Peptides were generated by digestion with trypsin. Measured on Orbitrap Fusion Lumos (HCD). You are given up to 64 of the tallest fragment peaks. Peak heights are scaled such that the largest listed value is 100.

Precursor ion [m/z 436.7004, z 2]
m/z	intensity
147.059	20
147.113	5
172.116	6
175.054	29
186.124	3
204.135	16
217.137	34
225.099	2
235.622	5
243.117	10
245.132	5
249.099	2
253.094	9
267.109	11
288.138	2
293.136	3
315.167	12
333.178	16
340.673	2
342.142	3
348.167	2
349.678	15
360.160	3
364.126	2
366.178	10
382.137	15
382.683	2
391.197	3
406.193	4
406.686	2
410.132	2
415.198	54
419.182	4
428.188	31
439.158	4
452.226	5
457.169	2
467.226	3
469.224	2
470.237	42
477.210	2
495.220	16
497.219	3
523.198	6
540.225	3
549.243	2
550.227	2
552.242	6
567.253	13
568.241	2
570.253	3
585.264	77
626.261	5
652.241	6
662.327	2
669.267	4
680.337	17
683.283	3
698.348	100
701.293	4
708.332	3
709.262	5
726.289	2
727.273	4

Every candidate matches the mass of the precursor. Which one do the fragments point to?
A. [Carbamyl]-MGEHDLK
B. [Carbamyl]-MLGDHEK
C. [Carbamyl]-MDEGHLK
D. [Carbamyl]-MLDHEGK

Answer: D

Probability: 90%
Fragment ions: 147.059: a1, 147.113: y1, 175.054: b1, 186.124: y2-H2O, 204.135: y2, 225.099: int DH-CO, 235.622: y4(2+), 249.099: int HE-H2O, 253.094: int DH, 267.109: int HE, 288.138: b2, 293.136: y5(2+), 315.167: y3-H2O, 333.178: y3, 340.673: y6-H2O(2+), 349.678: y6(2+), 364.126: int DHE-H2O, 366.178: int LDH, 382.137: int DHE, 428.188: parent-NH3(2+), 439.158: int DHEG, 452.226: y4-H2O, 470.237: y4, 495.220: int LDHE, 540.225: b4, 567.253: y5-H2O, 568.241: y5-NH3, 585.264: y5, 669.267: b5, 680.337: y6-H2O, 698.348: y6, 726.289: b6